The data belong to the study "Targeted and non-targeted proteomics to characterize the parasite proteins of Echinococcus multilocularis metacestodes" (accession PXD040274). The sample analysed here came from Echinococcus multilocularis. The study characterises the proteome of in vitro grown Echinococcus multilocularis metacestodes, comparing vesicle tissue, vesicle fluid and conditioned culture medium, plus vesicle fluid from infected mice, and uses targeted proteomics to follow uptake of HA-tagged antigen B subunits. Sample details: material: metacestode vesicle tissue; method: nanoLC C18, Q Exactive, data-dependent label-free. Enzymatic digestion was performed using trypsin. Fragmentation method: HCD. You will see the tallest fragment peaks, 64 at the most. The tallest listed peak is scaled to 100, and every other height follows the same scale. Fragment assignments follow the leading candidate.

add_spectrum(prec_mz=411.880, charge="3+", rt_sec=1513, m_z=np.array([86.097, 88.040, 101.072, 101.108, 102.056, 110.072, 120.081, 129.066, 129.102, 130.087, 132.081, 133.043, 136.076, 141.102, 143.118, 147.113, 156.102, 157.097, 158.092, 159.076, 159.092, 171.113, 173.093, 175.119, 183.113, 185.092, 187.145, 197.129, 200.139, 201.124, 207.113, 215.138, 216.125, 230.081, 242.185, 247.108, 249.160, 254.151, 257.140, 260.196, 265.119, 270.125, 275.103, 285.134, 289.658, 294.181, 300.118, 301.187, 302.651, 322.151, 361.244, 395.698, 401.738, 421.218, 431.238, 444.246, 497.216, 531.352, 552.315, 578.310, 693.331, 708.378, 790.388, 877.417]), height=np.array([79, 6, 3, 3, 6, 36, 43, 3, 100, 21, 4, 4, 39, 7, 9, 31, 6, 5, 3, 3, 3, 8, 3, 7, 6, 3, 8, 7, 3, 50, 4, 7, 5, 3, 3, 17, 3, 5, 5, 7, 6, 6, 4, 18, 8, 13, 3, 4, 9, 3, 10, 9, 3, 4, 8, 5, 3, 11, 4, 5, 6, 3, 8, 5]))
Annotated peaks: y1-18 at 129.102, imm. L/I at 86.097, a2 at 201.124, imm. F at 120.081, imm. H at 110.072, y1 at 147.113, y1-17 at 130.087, FH internal at 285.134, y2 at 294.181, y6^2+ at 395.698, y3 at 431.238, y6 at 790.388, y4^2+ at 289.658, a1 at 88.040, y5 at 693.331, y3^2+ at 216.125, FH-28 internal at 257.140, y4 at 578.310, y7 at 877.417, SP-28 internal at 157.097, b4 at 444.246, PDFH internal at 497.216, SP internal at 185.092, IK internal at 242.185, imm. K at 101.108, SPD internal at 300.118
First choice: DIKSPDFHFK (99%)
Molecular formula: C58H84N14O16; Monoisotopic mass: 1232.6190 Da; Explained intensity: 66%; Cleavages seen: 7 of 9; Protein's organism: Echinococcus multilocularis; Measured neutral mass: 1232.618 Da; Stretches of unproven order: D1-K3